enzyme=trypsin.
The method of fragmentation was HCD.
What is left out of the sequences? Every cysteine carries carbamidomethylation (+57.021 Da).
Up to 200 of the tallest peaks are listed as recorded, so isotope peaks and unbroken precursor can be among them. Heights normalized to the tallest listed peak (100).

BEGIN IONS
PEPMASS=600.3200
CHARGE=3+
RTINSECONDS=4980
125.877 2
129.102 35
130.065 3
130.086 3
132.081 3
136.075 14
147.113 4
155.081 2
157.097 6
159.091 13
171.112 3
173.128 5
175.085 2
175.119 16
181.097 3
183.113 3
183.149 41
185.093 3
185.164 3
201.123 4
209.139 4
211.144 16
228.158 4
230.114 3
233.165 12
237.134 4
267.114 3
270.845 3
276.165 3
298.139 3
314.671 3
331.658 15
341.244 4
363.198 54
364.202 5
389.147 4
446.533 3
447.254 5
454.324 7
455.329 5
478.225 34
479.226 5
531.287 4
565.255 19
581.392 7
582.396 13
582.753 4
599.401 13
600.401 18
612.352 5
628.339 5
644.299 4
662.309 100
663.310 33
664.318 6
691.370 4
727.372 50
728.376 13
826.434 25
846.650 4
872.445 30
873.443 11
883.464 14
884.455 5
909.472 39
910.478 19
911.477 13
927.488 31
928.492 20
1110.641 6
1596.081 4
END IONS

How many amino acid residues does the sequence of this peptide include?
Peptide length = 16 residues.

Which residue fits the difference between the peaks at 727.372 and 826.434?
That is a gap of 99.062, so it matches valine (V) (residue mass 99.068).

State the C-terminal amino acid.
Arginine (R)

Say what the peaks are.
129.102 a1, 157.097 b1, 173.128 int VT-CO, 175.119 y1, 183.113 int VT-H2O, 183.149 int PI-CO, 185.093 int PS, 201.123 int VT, 211.144 int PI, 276.165 y2, 331.658 y6++, 363.198 y3, 364.202 y3 iso1, 478.225 y4, 479.226 y4 iso1, 565.255 y5, 644.299 y6-H2O, 662.309 y6, 663.310 y6 iso1, 664.318 y6 iso2, 727.372 b6, 728.376 b6 iso1, 826.434 b7, 872.445 y8, 873.443 y8 iso1, 909.472 b8-H2O, 910.478 b8-H2O iso1, 911.477 b8-H2O iso2, 927.488 b8, 928.492 b8 iso1

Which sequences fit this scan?
* [+43.0058]-IGRIEDVTPIPSDSTR [90%]

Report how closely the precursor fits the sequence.
Calc. m/z 600.3146, error +8.9 ppm.

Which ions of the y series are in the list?
y1, y2, y3, y4, y5, y6 and y8.